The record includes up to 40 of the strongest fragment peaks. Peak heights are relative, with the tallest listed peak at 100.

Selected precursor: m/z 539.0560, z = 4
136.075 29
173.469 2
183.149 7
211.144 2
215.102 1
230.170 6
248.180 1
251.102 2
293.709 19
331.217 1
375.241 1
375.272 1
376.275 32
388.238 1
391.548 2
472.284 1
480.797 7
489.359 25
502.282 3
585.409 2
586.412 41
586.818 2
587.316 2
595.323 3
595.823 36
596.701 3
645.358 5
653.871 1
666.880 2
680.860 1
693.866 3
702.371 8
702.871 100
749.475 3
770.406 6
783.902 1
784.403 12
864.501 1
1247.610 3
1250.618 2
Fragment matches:
702.871 b9(2+)
586.412 y3
595.823 b7(2+)
376.275 y1
136.075 imm Y
489.359 y2
293.709 y3(2+)
784.403 b10(2+)
480.797 b5(2+)
183.149 PI-CO internal
230.170 tag ion
645.358 b8(2+)
502.282 b3
693.866 b9-H2O(2+)
749.475 y4
587.316 b7-NH3(2+)
211.144 PI internal
586.818 b7-H2O(2+)
388.238 b2
375.241 y4(2+)
864.501 y5
472.284 b5-NH3(2+)
215.102 DV internal
331.217 b1
Rank 1: [TMT6plex]-TGNTK[TMT6plex]DDVDYPIK[TMT6plex], 99%
Elemental formula: C87[13C]12H160N19[15N]3O30
Monoisotopic mass: 2152.1984 Da
Error: -1.6 ppm
Explained intensity: 89%
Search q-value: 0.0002
Protein match: Pyruvate kinase (CTHT_0017880, G0S2N6)
Residues: 105-117
Organism: Chaetomium thermophilum
Neutral mass: 2152.195 Da
Residues the ladder does not order: T4-K5

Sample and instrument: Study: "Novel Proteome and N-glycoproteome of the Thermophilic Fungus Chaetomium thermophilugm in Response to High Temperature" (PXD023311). Sample organism: Thermochaetoides thermophila. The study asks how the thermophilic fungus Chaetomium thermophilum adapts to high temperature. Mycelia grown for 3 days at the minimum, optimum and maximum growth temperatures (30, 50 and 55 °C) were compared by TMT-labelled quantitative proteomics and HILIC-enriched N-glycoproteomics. Sample details: strain: CGMCC 3.17990; material: mycelium; medium: CCM medium; time: 3 days growth; temperature: 30, 50 and 55 °C mixed in one TMT set; fraction: 14. The proteins underwent trypsin digestion. Instrument: Q Exactive Plus, HCD.